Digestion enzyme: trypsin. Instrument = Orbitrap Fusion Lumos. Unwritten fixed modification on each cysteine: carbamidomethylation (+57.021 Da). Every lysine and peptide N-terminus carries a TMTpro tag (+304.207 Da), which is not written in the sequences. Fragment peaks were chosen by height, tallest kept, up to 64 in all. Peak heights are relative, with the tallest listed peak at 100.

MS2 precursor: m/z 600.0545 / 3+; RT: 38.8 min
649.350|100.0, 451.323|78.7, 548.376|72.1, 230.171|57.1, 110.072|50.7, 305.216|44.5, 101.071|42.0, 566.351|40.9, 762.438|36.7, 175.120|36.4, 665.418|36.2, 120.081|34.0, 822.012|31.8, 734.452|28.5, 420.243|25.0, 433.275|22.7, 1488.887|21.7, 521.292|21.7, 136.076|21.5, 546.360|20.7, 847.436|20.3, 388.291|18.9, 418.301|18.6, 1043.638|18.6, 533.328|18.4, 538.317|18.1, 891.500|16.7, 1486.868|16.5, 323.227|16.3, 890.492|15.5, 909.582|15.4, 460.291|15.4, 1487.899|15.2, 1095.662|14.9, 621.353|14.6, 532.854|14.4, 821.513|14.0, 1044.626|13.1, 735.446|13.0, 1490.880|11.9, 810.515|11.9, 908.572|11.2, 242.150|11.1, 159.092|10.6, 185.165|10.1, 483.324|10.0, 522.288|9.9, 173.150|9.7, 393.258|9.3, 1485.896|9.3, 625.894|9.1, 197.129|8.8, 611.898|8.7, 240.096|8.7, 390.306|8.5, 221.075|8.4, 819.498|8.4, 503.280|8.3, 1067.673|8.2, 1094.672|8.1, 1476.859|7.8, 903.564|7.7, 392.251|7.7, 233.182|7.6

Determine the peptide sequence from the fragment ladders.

For precursor m/z 600.0545 and charge 3+: neutral mass 1797.142 Da.

Series: y; read from: C-terminus; start: water plus a proton (19.018):
y1 451.323: +432.305 = K(+304.21)
y2 548.376: +97.053 = P
y3 734.452: +186.076 = W
Last y ion to MH+: 1063.70 = unidentified residues

b ladder as read from the N-terminus, with a proton (1.007) as the base:
b1 418.301: +417.294 = L/I with the terminal +304.21
b2 533.328: +115.027 = D

Between the cleavages of b 533.328 and y 734.452, by the precursor mass: 531.38 = possibly K(+304.21) + V (order not shown)

From these steps alone: LD[531.38]WPK. L = Leu or Ile.

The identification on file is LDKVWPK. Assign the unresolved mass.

The gap of 531.38 is K(+304.21)V, calculated 531.371.
The peptide's calculated mass is 1797.133 Da.

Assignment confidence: 0.99
Fragment matches:
* 451.323 = y1
* 548.376 = y2
* 305.216 = whole tag
* 665.418 = b6-H2O^2
* 734.452 = y3
* 418.301 = b1
* 533.328 = b2
* 532.854 = b4^2
* 159.092 = imm(W)
* 483.324 = b3^2
* 625.894 = b5^2
* 390.306 = a1